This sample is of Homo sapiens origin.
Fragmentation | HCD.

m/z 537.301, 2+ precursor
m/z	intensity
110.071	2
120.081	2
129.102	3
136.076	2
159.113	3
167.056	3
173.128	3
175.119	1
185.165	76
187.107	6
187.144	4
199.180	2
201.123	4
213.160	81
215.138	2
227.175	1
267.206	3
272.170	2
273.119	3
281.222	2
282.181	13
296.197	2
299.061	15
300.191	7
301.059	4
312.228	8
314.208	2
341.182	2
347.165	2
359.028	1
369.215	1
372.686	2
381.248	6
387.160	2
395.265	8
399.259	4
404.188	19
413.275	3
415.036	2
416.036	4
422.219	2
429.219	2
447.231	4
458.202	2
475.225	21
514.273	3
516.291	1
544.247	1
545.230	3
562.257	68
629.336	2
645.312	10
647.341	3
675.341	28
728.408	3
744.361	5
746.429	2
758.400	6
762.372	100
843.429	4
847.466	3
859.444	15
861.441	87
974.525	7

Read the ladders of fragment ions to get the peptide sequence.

The precursor ion at m/z 537.301 carries charge 2+, so its neutral mass is 1072.587 Da.

The y ladder begins at 19.018 (water plus a proton) and is read from the C-terminus:
y? 347.165: +328.147 = a stretch that the mass alone does not identify
y? 404.188: +57.023 = G
y? 475.225: +71.037 = A
y? 562.257: +87.032 = S
y? 675.341: +113.084 = L/I
y? 762.372: +87.031 = S
y? 861.441: +99.069 = V
y? 974.525: +113.084 = L/I
Step from the final y ion to the whole peptide (MH+): 99.07 = V

b series, N-terminal end first, starting from the mass of a proton (1.007):
b2 213.160: +212.153 = possibly L/I + V (order not shown)
b3 312.228: +99.068 = V
b4 399.259: +87.031 = S

The steps fix VLVSLSAG{328.147}, where a mass stands for residues that they leave open. Leu and Ile weigh the same, so both are written L.

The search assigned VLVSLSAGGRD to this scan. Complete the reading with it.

328.147: GRD, 328.150 by calculation
Peptide mass: 1072.588 Da (calculated).

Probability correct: 99%
Peak labels:
y8 762.37
y9 861.44
b2 213.16
a2 185.17
y6 562.26
y7 675.34
y5 475.23
y4 404.19
int LVS-H2O 282.18
b3 312.23
int LVS 300.19
y10 974.53
int VS 187.11
b4-H2O 381.25
y8-H2O 744.36
y9-H2O 843.43
int SL 201.12
b4 399.26
y6-NH3 545.23
int LVSL 413.28
int SL-CO 173.13
int VS-CO 159.11
y2-NH3 273.12
y3 347.17
y9-H2O++ 422.22
y5-NH3 458.20
y4-NH3 387.16
y8-H2O++ 372.69
y6-H2O 544.25